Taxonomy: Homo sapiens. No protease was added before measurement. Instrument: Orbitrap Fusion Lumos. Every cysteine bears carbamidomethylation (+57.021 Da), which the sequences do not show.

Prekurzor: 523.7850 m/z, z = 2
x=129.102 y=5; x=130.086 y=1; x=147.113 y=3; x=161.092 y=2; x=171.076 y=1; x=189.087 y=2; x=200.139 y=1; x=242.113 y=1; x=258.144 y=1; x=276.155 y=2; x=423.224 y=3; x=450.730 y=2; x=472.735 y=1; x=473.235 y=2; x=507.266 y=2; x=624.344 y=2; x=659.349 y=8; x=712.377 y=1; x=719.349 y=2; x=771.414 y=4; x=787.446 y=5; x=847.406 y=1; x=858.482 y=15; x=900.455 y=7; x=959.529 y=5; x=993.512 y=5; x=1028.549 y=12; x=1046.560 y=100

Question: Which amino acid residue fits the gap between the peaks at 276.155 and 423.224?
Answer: Observed 147.069, residue mass 147.068, matched to phenylalanine (F).

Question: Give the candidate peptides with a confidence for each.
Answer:
1. STAKHVFEK (prob. 99%)

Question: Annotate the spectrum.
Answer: 1046.560: precursor; 858.482: y7; 659.349: y5; 900.455: b8; 129.102: y1-18; 787.446: y6; 959.529: y8; 771.414: b7; 147.113: y1; 423.224: y3; 624.344: b6; 189.087: b2; 276.155: y2; 450.730: b8^2; 507.266: b5-18; 161.092: a2; 258.144: y2-18; 242.113: b3-18; 171.076: b2-18; 130.086: y1-17

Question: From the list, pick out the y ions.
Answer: y1, y2, y3, y5, y6, y7 and y8.

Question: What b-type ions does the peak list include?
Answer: b2, b6, b7 and b8.

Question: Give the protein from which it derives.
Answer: Kinetochore-associated protein 1 (KNTC1, P50748), residues 1637 to 1645.